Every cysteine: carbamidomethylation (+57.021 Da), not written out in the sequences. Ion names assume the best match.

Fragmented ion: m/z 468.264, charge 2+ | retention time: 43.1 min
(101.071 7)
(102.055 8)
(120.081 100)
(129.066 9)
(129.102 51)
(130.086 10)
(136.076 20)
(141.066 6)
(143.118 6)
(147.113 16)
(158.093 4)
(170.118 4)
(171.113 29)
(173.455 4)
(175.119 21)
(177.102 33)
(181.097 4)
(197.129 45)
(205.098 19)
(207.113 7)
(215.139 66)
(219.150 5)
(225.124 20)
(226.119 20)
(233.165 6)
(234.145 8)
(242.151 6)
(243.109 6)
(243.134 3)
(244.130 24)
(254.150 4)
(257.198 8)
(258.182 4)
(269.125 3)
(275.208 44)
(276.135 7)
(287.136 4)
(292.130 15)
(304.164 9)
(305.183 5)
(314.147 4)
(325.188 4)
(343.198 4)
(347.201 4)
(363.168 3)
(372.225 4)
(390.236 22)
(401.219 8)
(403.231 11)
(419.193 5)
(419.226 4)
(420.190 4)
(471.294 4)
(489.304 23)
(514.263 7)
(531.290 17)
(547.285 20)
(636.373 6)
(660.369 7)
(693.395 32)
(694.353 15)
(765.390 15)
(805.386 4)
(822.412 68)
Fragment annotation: y1 +K at 147.113, y2 +K at 275.208, y3 +D at 390.236, y4 +V at 489.304, y5 +F at 636.373, y6 +G at 693.395, y6^2 at 347.201, b2 +EL at 243.134, y1-H2O at 129.102, y1-NH3 at 130.086, y2-H2O at 257.198, y2-NH3 at 258.182, y3-H2O at 372.225, y4-H2O at 471.294, b2-H2O at 225.124, a1 at 102.055, a2 at 215.139, int(VDK) at 343.198, int(GFVD) at 419.193, imm. F at 120.081
Candidate sequences: {"ELGFVDKK": "99%"}
Share of listed intensity explained: 45% | Cleavages seen: 6 of 7 | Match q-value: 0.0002 | From protein: ABC transporter, ATP-binding protein (oppF4, D5RBU9) | Protein's organism: Fusobacterium nucleatum | Precursor neutral mass: 934.513 Da
Apparently also in the isolation window: IGAYQVER (2+), giving b2 at 171.113, y1 at 175.119, b3 at 242.151, y2 at 304.164, y3 at 403.231, y4 at 531.290, y5 at 694.353, y6 at 765.390, y7 at 822.412

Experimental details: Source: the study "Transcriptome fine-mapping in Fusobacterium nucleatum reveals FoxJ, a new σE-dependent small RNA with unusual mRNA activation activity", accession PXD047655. Species: Fusobacterium nucleatum subsp. nucleatum ATCC 23726. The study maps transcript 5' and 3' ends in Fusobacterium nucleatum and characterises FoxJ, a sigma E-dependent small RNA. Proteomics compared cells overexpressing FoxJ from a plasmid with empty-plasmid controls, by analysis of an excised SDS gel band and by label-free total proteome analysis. Cleaved with trypsin. MS2 spectra: HCD, acquired on Orbitrap Fusion.